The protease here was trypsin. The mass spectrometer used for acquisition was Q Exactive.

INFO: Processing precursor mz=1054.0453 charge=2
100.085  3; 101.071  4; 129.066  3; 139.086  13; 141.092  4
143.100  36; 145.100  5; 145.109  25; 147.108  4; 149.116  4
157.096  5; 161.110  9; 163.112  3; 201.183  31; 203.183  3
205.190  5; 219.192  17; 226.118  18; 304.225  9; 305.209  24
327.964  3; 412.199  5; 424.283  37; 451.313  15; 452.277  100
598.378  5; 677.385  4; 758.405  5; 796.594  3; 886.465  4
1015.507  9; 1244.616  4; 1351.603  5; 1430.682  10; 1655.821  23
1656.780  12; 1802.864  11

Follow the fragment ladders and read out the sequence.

Neutral mass 2106.076 Da (precursor m/z 1054.0453, 2+).

The y ions, taken from the C-terminus, build up from water plus a proton (19.018):
y1 451.313: +432.295 = K(+304.21)
y2 598.378: +147.065 = F
y3 758.405: +160.027 = C(+57.02)
y4 886.465: +128.060 = Q
y5 1015.507: +129.042 = E
y7 1244.616: +229.109 = a gap that may be Q + T (this step gives no order)
y8 1430.682: +186.066 = W
Spacing between the final y ion and MH+: 676.40 = residues not identified by this step

Starting from a proton (1.007), the b series reads from the N-terminus:
b1 452.277: +451.270 = F with the terminal +304.21
b3 677.385: +225.108 = a gap that may be P + Q (this step gives no order)
b? 1656.780: +979.395 = residues not identified by this step
Interval from the last b ion to the full peptide (MH+ less H2O): 432.29 = K(+304.21)

Putting the steps together: [iTRAQ8plex]-F<225.108>W<229.109>EQC[Carbamidomethyl]FK[iTRAQ8plex]. This is not a full sequence.

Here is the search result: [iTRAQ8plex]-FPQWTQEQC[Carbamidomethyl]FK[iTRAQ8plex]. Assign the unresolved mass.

225.108: PQ, 225.111 by calculation
229.109: TQ, 229.106 by calculation
Its calculated mass is 2106.082 Da, and the precursor gives 2106.076.

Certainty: confident, 99%
Assigned peaks: 451.313 = y1, 598.378 = y2, 758.405 = y3, 886.465 = y4, 1015.507 = y5, 1244.616 = y7, 1430.682 = y8, 1655.821 = y10, 452.277 = b1, 677.385 = b3, 1656.780 = b10, 424.283 = a1, 226.118 = internal-PQ, 101.071 = imm(Q), 305.209 = cleaved tag